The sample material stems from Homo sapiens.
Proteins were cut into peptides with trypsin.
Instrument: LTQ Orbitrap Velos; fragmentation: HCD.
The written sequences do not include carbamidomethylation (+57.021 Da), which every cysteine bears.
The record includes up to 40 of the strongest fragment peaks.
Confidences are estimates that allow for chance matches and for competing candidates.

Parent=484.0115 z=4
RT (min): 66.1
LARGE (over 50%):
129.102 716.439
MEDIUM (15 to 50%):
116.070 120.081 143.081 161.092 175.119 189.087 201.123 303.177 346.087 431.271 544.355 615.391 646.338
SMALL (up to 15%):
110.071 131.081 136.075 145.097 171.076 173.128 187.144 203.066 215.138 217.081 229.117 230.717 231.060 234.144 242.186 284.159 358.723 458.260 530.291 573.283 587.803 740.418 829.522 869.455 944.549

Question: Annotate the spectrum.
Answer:
| m/z | ion |
|---|---|
| 161.09 | a2 |
| 171.08 | b2-18 |
| 175.12 | y1 |
| 187.14 | TI-28 internal |
| 189.09 | b2 |
| 201.12 | DL-28 internal |
| 203.07 | DD-28 internal |
| 215.14 | TI internal |
| 217.08 | TD internal |
| 229.12 | DL internal |
| 231.06 | DD internal |
| 242.19 | IK internal |
| 284.16 | b3-18 |
| 303.18 | y2 |
| 346.09 | DDD internal |
| 358.72 | y6(2+) |
| 431.27 | y3 |
| 458.26 | IKTD internal |
| 530.29 | y9(2+) |
| 544.36 | y4 |
| 587.80 | y10(2+) |
| 615.39 | y5 |
| 646.34 | b6 |
| 716.44 | y6 |
| 829.52 | y7 |
| 944.55 | y8 |

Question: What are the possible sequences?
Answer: STIKTDLDDDITALKQR
P(correct): 99%

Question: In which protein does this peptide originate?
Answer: Parafibromin (CDC73, Q6P1J9), residues 195 to 211.

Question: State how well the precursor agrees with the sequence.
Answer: Computed m/z 484.0114, giving +0.3 ppm error.